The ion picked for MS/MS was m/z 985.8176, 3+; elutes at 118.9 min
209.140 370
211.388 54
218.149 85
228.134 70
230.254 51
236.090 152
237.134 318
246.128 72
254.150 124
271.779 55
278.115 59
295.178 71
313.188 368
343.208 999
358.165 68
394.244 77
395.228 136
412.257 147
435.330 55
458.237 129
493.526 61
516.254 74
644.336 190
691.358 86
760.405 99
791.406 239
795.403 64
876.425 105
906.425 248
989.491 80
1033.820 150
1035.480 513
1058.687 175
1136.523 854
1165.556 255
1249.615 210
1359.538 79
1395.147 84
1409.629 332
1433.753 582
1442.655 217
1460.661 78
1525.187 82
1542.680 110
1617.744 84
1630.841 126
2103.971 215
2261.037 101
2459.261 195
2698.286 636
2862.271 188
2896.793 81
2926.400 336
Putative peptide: QALVVGKPSPYMFQC[Carbamidomethyl]ITEDFSVDPAR, 0.90
Modified residues: carbamidomethylation on C15 | Monoisotopic mass: 2954.4307 Da | Explained intensity: 43% | Protein: Chronophin (Pdxp, Q8VD52) | Location: 203-228 | Taxon: Rattus norvegicus | Observed mass: 2954.431 Da | Order not shown by the fragments: Q1-L3, V5-Q14, S21-V22, P24-R26
Ions assigned:
- 343.208: y3
- 458.237: y4
- 644.336: y6
- 791.406: y7
- 906.425: y8
- 1035.480: y9
- 1136.523: y10
- 1249.615: y11
- 1409.629: y12
- 313.188: b3
- 412.257: b4
- 295.178: b3-H2O
- 394.244: b4-H2O
- 395.228: b4-NH3

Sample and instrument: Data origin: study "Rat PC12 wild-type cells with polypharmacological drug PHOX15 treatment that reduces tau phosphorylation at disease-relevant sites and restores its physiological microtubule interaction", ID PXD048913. The biological source of the sample is Rattus norvegicus. The digest was prepared with trypsin. Measurements were performed with Q Exactive as the instrument.